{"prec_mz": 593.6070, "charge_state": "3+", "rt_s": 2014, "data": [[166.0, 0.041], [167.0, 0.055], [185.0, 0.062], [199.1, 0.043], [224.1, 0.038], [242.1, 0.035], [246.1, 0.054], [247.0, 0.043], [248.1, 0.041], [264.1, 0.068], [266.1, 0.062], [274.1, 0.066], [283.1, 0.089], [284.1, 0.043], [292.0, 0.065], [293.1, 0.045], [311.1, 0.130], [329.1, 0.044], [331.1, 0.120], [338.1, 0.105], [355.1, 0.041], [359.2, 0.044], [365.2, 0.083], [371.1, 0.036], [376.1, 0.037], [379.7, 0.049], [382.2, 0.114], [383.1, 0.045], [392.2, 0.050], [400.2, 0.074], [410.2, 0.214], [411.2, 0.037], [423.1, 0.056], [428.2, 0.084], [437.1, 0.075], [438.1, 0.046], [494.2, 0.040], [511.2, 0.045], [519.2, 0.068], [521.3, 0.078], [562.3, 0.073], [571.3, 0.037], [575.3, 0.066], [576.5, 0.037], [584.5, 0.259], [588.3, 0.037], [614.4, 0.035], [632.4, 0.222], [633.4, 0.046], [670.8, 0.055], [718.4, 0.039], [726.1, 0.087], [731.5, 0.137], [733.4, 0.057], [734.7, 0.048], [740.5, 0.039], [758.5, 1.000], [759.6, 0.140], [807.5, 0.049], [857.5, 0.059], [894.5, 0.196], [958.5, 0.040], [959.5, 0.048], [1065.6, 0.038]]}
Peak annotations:
185.0,y1 +R(+10.01)
428.2,y3 +EN
807.5,y7
1065.6,y9 +EE
670.8,y11(2+) +FQ
311.1,b2 +YF
410.2,y3-H2O
726.1,y12-H2O(2+)
283.1,a2
Best candidate: YFQFQEEGK(+8.01)EGENR(+10.01), confident
Mods: a heavy SILAC label on K9 and a heavy SILAC label on R14; Error: -2.0 ppm; Intensity explained: 15%; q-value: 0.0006; Protein: Actin-related protein 2/3 complex subunit 2 (ARPC2, O15144)

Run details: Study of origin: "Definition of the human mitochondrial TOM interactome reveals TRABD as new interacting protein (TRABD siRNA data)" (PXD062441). Sample species: Homo sapiens. The digestion used trypsin. Fragmentation: HCD; instrument: Orbitrap Ascend. Fragment tolerance: 0.5 m/z.